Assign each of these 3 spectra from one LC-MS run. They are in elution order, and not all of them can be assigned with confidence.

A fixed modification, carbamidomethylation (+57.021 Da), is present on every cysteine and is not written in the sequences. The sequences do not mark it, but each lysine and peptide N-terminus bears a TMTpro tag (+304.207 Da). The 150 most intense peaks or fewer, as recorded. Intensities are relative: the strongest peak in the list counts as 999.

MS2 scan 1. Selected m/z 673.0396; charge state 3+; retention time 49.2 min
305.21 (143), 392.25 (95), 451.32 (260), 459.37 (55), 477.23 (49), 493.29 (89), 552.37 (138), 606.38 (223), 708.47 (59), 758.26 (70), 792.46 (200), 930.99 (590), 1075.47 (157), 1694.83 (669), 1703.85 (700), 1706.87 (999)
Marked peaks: 451.32 -> y1 +K; 552.37 -> y2 +T; 708.47 -> y3 +R; 392.25 -> b1 +S; 493.29 -> b2 +T; 606.38 -> b3 +L; 792.46 -> b4 +W; 305.21 -> cleaved tag
Suggested sequence: STLWQEEMRTK (98%)
Precursor mass error: +0.5 ppm
Share of listed intensity explained: 27%
Protein's organism: Homo sapiens

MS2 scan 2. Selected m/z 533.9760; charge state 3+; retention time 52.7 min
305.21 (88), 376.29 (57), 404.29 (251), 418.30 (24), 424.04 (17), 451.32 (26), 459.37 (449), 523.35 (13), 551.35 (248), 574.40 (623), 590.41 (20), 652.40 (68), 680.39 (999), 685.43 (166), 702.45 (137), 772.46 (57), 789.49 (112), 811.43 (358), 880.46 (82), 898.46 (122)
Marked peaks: nothing assigned
Suggested sequence: none found

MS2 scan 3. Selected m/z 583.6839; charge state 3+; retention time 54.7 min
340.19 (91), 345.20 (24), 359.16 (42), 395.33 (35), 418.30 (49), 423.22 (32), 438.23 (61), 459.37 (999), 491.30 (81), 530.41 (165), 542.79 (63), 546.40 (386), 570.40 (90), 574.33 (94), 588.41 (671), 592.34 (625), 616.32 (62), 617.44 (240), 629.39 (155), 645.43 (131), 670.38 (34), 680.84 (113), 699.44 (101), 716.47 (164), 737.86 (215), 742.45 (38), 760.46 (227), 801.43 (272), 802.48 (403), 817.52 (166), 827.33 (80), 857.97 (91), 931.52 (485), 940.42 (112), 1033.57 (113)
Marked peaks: nothing assigned
Suggested sequence: unidentified

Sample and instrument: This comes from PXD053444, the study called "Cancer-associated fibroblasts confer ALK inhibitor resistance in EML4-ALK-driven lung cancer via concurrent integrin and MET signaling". The analysed material came from Homo sapiens. The study asks how cancer-associated fibroblasts make EML4-ALK-driven non-small cell lung cancer cells resistant to ALK kinase inhibitors. Cell-type-specific labelling with amino acid precursors (CTAP) was combined with TMTpro 16-plex expression proteomics to compare cancer cells in monoculture and in coculture with fibroblasts, treated with vehicle (DMSO) or an ALK inhibitor, with 4 replicates each. All runs here are high-pH fractions of one multiplexed pool. Conditions of this sample: run type: fraction series; extract: whole proteome (no phospho-enrichment); tmt channels: vehicle (DMSO) or ALK inhibitor (AL1), monoculture or coculture with fibroblasts, 4 replicates each; fraction: 17. Enzyme: trypsin. Data acquired on Q Exactive.